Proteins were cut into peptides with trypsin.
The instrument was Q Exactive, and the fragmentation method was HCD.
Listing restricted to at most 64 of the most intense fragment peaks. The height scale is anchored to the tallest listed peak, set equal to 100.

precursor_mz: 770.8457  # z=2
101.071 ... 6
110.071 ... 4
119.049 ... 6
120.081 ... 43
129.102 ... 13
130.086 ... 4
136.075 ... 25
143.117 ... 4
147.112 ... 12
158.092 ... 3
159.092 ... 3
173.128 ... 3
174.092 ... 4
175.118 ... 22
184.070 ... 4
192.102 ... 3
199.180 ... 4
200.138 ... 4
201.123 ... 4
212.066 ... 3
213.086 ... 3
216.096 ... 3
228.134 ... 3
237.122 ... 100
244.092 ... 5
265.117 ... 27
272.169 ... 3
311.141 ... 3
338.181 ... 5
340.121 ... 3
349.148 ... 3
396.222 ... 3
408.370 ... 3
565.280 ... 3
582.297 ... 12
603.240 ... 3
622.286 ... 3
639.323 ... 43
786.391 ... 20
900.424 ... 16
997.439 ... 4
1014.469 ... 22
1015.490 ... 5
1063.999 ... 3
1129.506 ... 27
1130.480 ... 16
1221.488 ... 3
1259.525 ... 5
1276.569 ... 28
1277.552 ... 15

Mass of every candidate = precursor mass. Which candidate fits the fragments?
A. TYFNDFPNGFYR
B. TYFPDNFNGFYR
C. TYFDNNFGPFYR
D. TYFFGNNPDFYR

The answer is TYFDNNFGPFYR, option C. b and y ions that find a matching peak: 6 for A, 5 for B, 9 for C and 5 for D.

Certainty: very high
Marked peaks:
  175.118 y1
  338.181 y2
  582.297 y4
  639.323 y5
  786.391 y6
  1014.469 y8
  1129.506 y9
  1276.569 y10
  265.117 b2
  158.092 y1-17
  565.280 y4-17
  237.122 a2
  120.081 imm(F)
  136.075 imm(Y)